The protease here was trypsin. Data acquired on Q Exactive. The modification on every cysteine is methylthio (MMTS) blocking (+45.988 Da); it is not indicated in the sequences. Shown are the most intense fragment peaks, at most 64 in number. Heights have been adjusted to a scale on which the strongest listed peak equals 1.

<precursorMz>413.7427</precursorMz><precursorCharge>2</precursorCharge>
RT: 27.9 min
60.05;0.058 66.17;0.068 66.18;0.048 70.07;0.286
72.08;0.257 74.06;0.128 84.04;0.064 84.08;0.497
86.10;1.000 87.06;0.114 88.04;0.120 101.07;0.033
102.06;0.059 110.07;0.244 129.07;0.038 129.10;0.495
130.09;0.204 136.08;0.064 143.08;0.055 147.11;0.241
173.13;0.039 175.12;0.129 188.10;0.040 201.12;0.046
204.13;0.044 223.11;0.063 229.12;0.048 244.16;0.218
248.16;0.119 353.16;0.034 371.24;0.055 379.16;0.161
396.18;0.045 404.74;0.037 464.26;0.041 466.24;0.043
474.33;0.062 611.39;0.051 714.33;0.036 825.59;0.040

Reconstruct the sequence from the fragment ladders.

Precursor neutral mass is 825.471 Da (m/z 413.7427, charge state 2+).

y series | from C-terminus | start H2O + H+ (19.018):
y1 147.11: +128.09 = K
y2 248.16: +101.05 = T
y4 474.33: +226.17 = maybe L/I + L/I
y5 611.39: +137.06 = H
From the last y ion to the whole peptide (MH+): 215.09 = tentatively N + T, or Q + S, order unknown

With a proton (1.007) as the starting point, the b ladder from the N-terminus reads:
b ion 353.16: +352.15 = a gap (residues unknown)
b ion 466.24: +113.08 = L/I
Gap between the last b ion and the whole peptide (MH+, less water): 342.23 = a gap (residues unknown)

Across the two ladders, b 466.24 to the complement of y 248.16: 113.09 = L/I

So far the sequence reads (215.09 Da)HLLTK, with masses in place of the unread parts. L stands for leucine or isoleucine, which have the same mass.

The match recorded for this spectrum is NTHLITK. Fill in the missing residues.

Gap 215.09 -> NT (215.091)
Total: 825.471 Da calculated, 825.471 Da from the precursor.

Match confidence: 0.98
Fragment annotation:
  147.11 y1 +K
  248.16 y2 +T
  474.33 y4 +LI
  611.39 y5 +H
  353.16 b3 +NTH
  466.24 b4 +L
  129.10 y1-H2O
  130.09 y1-NH3
  87.06 a1
  188.10 a2
  404.74 prec-H2O(2+)
  74.06 immonium T
  84.08 immonium K-NH3
  86.10 immonium L/I
  110.07 immonium H